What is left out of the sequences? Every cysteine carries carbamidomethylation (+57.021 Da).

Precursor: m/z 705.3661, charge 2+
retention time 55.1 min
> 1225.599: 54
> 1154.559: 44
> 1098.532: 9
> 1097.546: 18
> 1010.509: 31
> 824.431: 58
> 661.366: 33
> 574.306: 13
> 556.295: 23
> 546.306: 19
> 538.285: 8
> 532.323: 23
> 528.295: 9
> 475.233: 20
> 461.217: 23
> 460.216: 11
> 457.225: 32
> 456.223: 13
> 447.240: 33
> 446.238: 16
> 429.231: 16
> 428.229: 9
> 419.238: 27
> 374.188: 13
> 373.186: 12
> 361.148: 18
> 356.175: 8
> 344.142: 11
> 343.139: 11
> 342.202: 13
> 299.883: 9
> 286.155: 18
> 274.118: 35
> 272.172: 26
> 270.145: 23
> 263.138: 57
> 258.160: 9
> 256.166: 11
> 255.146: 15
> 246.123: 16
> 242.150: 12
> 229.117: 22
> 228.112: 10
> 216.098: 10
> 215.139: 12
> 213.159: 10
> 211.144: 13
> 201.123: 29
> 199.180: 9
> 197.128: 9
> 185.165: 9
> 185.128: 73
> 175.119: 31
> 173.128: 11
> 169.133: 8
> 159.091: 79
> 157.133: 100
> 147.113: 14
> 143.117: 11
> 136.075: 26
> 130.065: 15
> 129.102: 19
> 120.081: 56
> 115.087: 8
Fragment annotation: 175.119 (y_1 +R), 272.172 (y_2 +P), 419.238 (y_3 +F), 532.323 (y_4 +I), 661.366 (y_5 +E), 824.431 (y_6 +Y), 1010.509 (y_7 +W), 1097.546 (y_8 +S), 1154.559 (y_9 +G), 1225.599 (y_10 +A), 185.128 (b_2 +AL), 256.166 (b_3 +A), 255.146 (y_2-NH3), 157.133 (a_2), 216.098 (int. AGS), 242.150 (int. LAG), 246.123 (int. SW-CO), 274.118 (int. SW), 120.081 (imm(F)), 136.075 (imm(Y)), 159.091 (imm(W))
Peptide call: ALAGSWYEIFPR
Certainty: very strong
Modified residues: none
Elemental formula: C68H96N16O17
Calculated monoisotopic mass: 1408.7139 Da
Matched intensity: 54%
Bonds covered: 10 of 11
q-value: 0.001
Residues whose order the peaks leave open: A1-L2

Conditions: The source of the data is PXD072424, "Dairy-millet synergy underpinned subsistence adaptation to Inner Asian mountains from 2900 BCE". Recorded for this sample: organism: Homo sapiens; material: dental calculus; extract: EDTA demineralization, FASP tryptic digest. Cleaved with trypsin. The data come from Q Exactive HF.